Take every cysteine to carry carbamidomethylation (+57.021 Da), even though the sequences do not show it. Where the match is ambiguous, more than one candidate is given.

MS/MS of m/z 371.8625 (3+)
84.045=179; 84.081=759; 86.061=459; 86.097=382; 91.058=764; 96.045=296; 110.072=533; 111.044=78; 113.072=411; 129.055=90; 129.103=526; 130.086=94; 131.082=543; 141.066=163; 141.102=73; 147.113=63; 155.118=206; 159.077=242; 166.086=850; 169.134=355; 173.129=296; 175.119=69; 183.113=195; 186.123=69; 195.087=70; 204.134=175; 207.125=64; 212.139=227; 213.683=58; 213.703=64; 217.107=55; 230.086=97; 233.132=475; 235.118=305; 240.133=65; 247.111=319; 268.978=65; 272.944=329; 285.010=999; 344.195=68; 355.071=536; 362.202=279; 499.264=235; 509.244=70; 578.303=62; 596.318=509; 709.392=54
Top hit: GTVM[Oxidation]LPHGTGK 99%
Modifications: oxidation on M4 | Calculated monoisotopic mass: 1112.5648 Da | Mass error: +0.8 ppm | Intensity explained: 37% | Observed mass: 1112.566 Da | Order taken from the database: G1-T2, V3-M4, G8-T9
Labelled peaks: {"84.081": "K-NH3 immonium", "86.097": "L/I immonium", "110.072": "H immonium", "129.103": "y1-H2O", "130.086": "y1-NH3", "131.082": "a2", "141.066": "b2-H2O", "147.113": "y1", "159.077": "b2", "186.123": "y2-H2O", "204.134": "y2", "240.133": "b3-H2O", "344.195": "y4-H2O", "362.202": "y4", "499.264": "y5", "578.303": "y6-H2O", "596.318": "y6", "709.392": "y7"}

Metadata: Material from Microbacterium sp. LEw-1055 was analysed. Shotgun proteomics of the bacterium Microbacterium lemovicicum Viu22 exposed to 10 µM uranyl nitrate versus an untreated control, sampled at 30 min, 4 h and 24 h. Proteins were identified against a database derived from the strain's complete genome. The sample: strain: Viu22. Protein digestion was performed with trypsin. The instrument was Q Exactive HF.